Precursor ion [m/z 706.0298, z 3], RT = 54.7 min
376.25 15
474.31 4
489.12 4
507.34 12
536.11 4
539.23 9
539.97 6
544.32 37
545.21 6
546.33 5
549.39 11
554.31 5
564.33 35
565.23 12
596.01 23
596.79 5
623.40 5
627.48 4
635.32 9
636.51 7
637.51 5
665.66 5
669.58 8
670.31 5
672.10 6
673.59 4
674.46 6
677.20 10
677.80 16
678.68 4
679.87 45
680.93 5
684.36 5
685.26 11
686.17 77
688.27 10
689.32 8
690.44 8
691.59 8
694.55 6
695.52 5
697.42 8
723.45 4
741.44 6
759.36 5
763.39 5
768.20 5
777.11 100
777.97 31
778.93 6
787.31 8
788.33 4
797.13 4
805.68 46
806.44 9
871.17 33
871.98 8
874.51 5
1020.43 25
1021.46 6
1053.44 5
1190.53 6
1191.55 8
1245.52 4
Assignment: (tmt)-QMQEAEMIYQAGMK(tmt) (firm)
Elemental formula: C85[13C]8H152N20[15N]2O27S3 | Theoretical neutral mass: 2115.0568 Da | Error: +5.1 ppm | Intensity explained: 47% | Bonds covered: 8 of 13 | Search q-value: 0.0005 | Protein: Protein sel-1 homolog 1 (Sel1l, Q9Z2G6) | Location: 175-188 | Precursor neutral mass: 2115.068 Da | Residues the ladder does not order: Q1-E4, A5-M7
Matched peaks: 376.25 = y(1) | 507.34 = y(2) | 564.33 = y(3) | 635.32 = y(4) | 763.39 = y(5) | 686.17 = y(10)++ | 539.23 = b(7)++ | 1190.53 = b(8) | 596.01 = b(8)++ | 777.11 = b(11)++ | 805.68 = b(12)++ | 871.17 = b(13)++ | 565.23 = y(3) isotope

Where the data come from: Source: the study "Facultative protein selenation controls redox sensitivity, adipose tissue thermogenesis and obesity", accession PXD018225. The sample derives from Mus musculus. Protein digestion was performed with trypsin. The instrument was LTQ Orbitrap Velos, and the fragmentation method was CID. Fragment m/z values are accurate only to about 0.5.